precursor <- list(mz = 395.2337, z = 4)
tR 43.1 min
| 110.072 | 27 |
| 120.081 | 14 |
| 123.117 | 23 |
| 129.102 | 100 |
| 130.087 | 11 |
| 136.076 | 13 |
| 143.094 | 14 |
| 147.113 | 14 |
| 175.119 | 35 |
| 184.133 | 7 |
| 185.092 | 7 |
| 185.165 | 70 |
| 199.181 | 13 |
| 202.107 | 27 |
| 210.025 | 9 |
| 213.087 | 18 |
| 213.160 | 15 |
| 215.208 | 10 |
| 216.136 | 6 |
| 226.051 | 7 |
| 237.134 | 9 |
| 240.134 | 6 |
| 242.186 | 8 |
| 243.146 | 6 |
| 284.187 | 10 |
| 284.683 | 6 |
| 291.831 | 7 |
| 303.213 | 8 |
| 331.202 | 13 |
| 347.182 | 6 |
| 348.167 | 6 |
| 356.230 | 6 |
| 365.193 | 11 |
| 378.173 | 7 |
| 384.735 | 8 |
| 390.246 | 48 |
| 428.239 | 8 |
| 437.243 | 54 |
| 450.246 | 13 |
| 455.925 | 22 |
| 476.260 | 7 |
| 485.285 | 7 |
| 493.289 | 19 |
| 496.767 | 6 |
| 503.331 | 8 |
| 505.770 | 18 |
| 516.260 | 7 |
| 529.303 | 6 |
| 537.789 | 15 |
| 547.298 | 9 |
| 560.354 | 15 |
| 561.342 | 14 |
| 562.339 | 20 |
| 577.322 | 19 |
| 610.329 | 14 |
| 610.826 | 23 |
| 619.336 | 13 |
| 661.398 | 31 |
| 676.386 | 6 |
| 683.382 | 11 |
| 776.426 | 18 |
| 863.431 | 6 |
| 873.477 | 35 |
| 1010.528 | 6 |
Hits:
* VLKQVHPDTGISKR, probability 99%
Modified residues: none
Monoisotopic mass: 1576.9049 Da
Share of listed intensity explained: 56%
From protein: Histone H2B (Esi_0037_0094, D7FWI8)
Location: 36-49
Organism: Ectocarpus siliculosus
Neutral mass: 1576.906 Da
What each peak is: {"Imm-H": 110.072, "y1": 175.119, "PD-28 internal": 185.092, "a2": 185.165, "PD internal": 213.087, "b2": 213.160, "VH internal": 237.134, "LK internal": 242.186, "y8(3+)": 291.831, "y2": 303.213, "y6(2+)": 331.202, "KQV internal": 356.230, "QVH internal": 365.193, "y3": 390.246, "y8-18(2+)": 428.239, "y8(2+)": 437.243, "y12(3+)": 455.925, "KQVH internal": 493.289, "y9-18(2+)": 496.767, "y4": 503.331, "y9(2+)": 505.770, "y5": 560.354, "y11-18(2+)": 610.329, "y11-17(2+)": 610.826, "y11(2+)": 619.336, "y6": 661.398, "y12(2+)": 683.382, "y7": 776.426, "y8": 873.477, "y9": 1010.528}

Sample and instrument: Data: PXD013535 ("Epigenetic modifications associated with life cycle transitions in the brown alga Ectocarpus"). Sample from Ectocarpus siliculosus. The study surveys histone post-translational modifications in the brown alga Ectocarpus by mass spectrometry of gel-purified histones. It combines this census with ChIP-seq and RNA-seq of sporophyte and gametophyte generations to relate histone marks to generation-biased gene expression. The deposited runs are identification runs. The sample: strain: Ec32; material: histones from isolated nuclei; extract: acid-extracted histones, SDS-PAGE gel band, protease digest. The protease here was trypsin. The measurements used Q Exactive HF-X as the mass spectrometer and HCD for fragmentation.